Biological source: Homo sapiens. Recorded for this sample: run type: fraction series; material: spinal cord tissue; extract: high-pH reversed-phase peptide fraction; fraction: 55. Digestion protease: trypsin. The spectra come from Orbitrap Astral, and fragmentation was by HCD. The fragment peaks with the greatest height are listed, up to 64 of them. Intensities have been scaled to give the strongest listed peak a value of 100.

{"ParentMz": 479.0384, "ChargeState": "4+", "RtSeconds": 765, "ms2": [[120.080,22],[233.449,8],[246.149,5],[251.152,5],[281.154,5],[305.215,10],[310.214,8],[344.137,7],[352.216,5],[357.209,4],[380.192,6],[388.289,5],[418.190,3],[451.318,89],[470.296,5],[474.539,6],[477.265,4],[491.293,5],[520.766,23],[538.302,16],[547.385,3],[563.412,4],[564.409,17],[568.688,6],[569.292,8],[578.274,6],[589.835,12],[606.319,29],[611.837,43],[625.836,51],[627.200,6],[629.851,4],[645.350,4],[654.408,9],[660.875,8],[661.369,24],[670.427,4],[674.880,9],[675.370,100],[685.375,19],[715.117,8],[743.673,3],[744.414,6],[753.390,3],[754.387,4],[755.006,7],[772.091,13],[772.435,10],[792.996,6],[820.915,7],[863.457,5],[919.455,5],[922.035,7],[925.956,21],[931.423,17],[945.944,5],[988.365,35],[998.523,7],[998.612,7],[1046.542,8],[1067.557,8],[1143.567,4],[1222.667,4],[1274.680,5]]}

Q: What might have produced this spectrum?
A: [TMTpro]-WDFMRPIVLK[TMTpro], very strong, 99%

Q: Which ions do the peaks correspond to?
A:
675.370  b8^2
451.318  y1
625.836  b7^2
606.319  b2
520.766  b5^2
120.080  Imm-F
564.409  y2
305.215  cleaved tag
654.408  y8^2
569.292  b6^2
310.214  internal-PIV
474.539  parent-H2O^4
491.293  b1
753.390  b3
547.385  y2-NH3

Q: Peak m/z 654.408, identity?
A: m/z 654.408 is y8^2: the last 8 residues (FMRPIVLK), charge 2+.

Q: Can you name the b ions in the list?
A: b1, b2, b3, b5, b6, b7 and b8.